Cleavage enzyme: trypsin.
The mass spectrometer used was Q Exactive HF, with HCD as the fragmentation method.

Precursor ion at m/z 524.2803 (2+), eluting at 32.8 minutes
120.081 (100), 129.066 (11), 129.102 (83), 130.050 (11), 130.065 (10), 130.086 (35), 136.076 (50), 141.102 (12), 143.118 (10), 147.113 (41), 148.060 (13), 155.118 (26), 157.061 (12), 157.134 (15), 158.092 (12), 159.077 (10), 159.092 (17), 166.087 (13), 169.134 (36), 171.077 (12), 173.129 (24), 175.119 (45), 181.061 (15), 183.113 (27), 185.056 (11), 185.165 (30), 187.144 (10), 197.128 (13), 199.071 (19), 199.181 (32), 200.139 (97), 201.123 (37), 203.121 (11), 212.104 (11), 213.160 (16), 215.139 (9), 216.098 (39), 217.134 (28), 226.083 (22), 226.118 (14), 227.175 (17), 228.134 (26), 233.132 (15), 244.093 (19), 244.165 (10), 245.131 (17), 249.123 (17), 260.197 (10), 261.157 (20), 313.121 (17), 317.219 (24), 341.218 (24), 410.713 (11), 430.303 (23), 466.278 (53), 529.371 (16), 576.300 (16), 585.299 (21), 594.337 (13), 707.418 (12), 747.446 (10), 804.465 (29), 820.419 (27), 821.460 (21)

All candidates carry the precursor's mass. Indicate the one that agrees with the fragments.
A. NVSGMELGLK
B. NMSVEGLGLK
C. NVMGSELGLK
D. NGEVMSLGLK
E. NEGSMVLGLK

Which one? E, NEGSMVLGLK. Tally of matched b and y ions: 4 for A, 5 for B, 4 for C, 5 for D and 8 for E.

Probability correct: 99%
Assignments: y1-H2O 129.10, y1-NH3 130.09, y1 147.11, a2 216.10, b2-H2O 226.08, b2 244.09, y2 260.20, y3 317.22, y4 430.30, y5 529.37, y7 747.45, y8 804.47